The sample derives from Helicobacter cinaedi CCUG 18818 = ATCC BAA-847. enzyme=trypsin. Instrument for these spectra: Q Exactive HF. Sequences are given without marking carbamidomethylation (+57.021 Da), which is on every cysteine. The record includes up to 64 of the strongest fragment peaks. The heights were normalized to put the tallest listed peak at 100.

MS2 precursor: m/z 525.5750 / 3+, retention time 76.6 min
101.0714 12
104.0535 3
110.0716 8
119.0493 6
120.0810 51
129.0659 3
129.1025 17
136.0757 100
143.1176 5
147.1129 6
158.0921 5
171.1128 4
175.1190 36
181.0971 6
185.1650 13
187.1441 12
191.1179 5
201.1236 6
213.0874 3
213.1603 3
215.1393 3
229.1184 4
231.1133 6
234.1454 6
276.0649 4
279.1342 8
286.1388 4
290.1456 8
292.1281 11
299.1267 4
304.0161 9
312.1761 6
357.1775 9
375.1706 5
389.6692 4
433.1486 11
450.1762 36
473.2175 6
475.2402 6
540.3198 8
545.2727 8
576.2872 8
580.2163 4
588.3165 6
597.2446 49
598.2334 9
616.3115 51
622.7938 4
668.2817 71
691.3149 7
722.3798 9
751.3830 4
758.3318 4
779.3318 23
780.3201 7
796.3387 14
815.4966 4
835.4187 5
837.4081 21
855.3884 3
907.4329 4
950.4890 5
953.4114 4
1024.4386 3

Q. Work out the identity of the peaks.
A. y1 = 175.1190 | y2 = 290.1456 | y3 = 450.1762 | y4 = 597.2446 | y4^2+ = 299.1267 | y5 = 668.2817 | y6 = 796.3387 | b3 = 375.1706 | b5 = 545.2727 | b6 = 616.3115 | b8 = 907.4329 | y1-17 = 158.0921 | y3-17 = 433.1486 | y4-17 = 580.2163 | y6-18^2+ = 389.6692 | a6 = 588.3165 | GA internal = 129.0659 | LG-28 internal = 143.1176 | LG internal = 171.1128 | DL-28 internal = 201.1236 | DL internal = 229.1184 | CD internal = 276.0649 | DLG internal = 286.1388 | YQ internal = 292.1281 | DLGA internal = 357.1775 | imm(Q) = 101.0714 | imm(M) = 104.0535 | imm(F) = 120.0810 | imm(Y) = 136.0757

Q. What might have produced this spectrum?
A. KMDLGAYQAFCDR
Estimated probability: 99%
Lower-ranked matches: -
Probably co-isolated: QFGLGHAHDLADFDTYHR/4 at m/z 525.75, with y2 = 312.1761 | y3 = 475.2402 | y4 = 576.2872 | y5 = 691.3149 | y7 = 953.4114